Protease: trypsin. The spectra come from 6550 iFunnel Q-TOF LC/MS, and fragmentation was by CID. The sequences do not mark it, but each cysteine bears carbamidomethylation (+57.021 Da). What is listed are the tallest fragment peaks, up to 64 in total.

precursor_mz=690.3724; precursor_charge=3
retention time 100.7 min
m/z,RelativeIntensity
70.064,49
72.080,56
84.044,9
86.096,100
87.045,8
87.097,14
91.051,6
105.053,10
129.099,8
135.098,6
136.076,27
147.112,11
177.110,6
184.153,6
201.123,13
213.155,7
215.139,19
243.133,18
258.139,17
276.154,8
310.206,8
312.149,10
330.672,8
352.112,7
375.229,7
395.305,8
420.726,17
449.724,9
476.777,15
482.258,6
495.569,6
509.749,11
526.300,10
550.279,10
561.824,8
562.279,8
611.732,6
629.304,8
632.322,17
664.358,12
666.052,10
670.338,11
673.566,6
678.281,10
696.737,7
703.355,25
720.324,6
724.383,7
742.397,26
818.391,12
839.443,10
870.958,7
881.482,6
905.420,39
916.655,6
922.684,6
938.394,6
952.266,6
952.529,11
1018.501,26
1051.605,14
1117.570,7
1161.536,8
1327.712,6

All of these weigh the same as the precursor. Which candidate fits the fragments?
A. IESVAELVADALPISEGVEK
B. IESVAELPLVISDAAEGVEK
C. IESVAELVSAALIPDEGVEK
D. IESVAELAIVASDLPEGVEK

The answer is B.

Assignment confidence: 0.99
Assignments:
* 147.112 = y1
* 276.154 = y2
* 375.229 = y3
* 632.322 = y6
* 703.355 = y7
* 818.391 = y8
* 905.420 = y9
* 1018.501 = y10
* 509.749 = y10^2
* 1117.570 = y11
* 1327.712 = y13
* 664.358 = y13^2
* 243.133 = b2
* 629.304 = b6
* 742.397 = b7
* 839.443 = b8
* 952.529 = b9
* 1051.605 = b10
* 550.279 = y11-18^2
* 482.258 = b5-18
* 724.383 = b7-18
* 215.139 = a2
* 201.123 = internal-IS
* 70.064 = immonium P
* 72.080 = immonium V
* 84.044 = immonium E-18
* 86.096 = immonium L/I